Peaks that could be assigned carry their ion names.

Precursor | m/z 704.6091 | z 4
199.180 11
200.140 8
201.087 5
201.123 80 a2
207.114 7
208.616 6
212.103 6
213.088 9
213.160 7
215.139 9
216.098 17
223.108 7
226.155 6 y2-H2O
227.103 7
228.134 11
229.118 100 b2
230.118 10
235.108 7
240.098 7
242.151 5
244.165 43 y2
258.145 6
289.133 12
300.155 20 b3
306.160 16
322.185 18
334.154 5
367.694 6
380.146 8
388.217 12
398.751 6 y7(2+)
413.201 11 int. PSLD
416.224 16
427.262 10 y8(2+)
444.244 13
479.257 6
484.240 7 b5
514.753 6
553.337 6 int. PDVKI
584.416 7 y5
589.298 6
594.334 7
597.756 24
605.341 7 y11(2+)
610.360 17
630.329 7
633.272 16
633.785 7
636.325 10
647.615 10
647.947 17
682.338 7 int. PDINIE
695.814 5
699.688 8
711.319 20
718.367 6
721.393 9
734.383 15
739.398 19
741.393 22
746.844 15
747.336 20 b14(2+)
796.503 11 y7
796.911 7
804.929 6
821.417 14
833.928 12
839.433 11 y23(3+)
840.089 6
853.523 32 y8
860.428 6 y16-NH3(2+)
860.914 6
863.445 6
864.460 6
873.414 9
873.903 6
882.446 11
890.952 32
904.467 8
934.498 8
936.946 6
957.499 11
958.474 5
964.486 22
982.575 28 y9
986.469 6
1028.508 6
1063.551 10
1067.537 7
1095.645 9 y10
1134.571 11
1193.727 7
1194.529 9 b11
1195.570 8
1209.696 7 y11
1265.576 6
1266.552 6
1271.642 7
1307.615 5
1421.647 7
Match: VEAPSLDVHMDSPDINIEGPDVKIPK
Confidence: 90%
Modified residues: none
Calculated monoisotopic mass: 2814.4110 Da
Error: -1.3 ppm
Explained intensity: 37%
Bonds covered: 12 of 25
Source protein: Neuroblast differentiation-associated protein AHNAK (AHNAK, Q09666)
Residues: 4949-4974
Measured neutral mass: 2814.407 Da

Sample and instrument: Organisms in this study: Homo sapiens and Mus musculus. The digest was prepared with trypsin. Instrument: Q Exactive.